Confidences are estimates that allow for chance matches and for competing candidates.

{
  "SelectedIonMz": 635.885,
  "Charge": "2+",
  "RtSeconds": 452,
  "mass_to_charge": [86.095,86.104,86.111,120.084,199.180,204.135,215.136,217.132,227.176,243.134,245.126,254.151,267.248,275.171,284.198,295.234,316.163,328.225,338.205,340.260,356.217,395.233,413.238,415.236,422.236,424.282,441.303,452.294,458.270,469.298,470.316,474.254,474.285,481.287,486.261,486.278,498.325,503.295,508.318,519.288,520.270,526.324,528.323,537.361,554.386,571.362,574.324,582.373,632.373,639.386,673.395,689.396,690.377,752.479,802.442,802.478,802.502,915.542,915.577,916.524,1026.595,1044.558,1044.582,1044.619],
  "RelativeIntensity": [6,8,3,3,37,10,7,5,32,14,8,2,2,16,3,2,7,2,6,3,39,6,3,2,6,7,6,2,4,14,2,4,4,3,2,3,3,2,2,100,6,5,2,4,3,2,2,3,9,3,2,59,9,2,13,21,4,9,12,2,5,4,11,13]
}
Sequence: no confident match
Neutral mass: 1269.755 Da

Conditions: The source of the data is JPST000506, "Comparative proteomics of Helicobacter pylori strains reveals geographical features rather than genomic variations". Bacterial cell lysates digested with trypsin, with phosphopeptide analysis; LC-MS/MS on Q Exactive and TripleTOF 5600 instruments. The sample: organism: Helicobacter pylori. Proteolysis: trypsin.